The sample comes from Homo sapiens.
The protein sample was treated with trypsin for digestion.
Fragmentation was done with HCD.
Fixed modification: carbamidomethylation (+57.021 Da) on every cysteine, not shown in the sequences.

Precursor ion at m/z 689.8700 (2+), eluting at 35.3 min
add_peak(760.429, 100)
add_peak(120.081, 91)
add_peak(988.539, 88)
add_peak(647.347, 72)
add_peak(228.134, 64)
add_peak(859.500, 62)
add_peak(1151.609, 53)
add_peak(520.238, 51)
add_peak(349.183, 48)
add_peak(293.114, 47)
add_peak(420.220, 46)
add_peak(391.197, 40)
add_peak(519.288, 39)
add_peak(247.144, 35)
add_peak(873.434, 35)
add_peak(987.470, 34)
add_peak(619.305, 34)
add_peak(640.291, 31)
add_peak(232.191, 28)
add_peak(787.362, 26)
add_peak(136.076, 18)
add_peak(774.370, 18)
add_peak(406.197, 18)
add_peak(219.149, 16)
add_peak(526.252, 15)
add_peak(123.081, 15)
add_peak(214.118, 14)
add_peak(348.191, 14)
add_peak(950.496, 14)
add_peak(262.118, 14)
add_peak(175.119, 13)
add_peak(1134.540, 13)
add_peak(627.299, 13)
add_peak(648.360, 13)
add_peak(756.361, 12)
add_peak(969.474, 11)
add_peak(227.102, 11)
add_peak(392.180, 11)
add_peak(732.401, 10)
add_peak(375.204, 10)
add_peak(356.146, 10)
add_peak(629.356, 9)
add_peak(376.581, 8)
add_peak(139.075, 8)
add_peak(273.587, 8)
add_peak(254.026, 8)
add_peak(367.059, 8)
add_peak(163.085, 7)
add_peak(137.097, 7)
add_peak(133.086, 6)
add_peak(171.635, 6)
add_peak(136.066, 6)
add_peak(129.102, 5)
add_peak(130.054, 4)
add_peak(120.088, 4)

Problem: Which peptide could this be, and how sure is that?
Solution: [Carbamyl]-AIYEVLQVASSR
Posterior probability: 0.99

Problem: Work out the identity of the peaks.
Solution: 175.119 -> y1; 349.183 -> y3; 420.220 -> y4; 519.288 -> y5; 647.347 -> y6; 760.429 -> y7; 859.500 -> y8; 988.539 -> y9; 1151.609 -> y10; 228.134 -> b2; 391.197 -> b3; 520.238 -> b4; 619.305 -> b5; 732.401 -> b6; 293.114 -> internal YE; 392.180 -> internal YEV; 406.197 -> internal IYE; 136.076 -> imm Y

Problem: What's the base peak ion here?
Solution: Peak at m/z 760.429, assigned y7: the last 7 residues (LQVASSR), charge 1+.

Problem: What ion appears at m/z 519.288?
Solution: The ion at m/z 519.288 is y5, corresponding to the last 5 residues (VASSR), charge 1+.

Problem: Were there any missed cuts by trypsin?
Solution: None were missed.

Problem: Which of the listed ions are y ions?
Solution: y1, y3, y4, y5, y6, y7, y8, y9 and y10.